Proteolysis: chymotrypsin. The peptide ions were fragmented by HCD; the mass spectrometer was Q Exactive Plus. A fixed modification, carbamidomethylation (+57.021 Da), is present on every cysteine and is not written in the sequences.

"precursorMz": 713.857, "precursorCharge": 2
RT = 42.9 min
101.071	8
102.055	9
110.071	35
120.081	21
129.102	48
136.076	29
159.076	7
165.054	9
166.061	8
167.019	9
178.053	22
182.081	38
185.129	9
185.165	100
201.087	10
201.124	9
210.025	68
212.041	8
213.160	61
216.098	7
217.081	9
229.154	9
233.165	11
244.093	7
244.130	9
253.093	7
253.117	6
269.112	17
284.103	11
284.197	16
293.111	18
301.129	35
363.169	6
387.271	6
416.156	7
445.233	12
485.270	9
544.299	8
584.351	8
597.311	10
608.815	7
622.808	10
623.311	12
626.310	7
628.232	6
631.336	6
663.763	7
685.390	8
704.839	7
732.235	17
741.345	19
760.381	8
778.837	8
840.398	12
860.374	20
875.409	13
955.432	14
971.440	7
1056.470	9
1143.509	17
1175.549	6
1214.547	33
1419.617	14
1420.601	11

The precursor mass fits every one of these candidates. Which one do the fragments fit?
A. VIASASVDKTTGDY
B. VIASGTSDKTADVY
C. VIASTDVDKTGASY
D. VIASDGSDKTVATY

Answer: C
b and y ions matched to peaks: 7 for A, 7 for B, 12 for C and 7 for D.

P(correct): 0.99
Annotated peaks: 136.076: imm(Y), 182.081: y1, 185.165: a2, 213.160: b2, 216.098: int GAS, 269.112: y2, 284.197: b3, 623.311: b13^2, 626.310: y6, 704.839: precursor-H2O^2, 741.345: y7, 840.398: y8, 955.432: y9, 1056.470: y10, 1143.509: y11, 1214.547: y12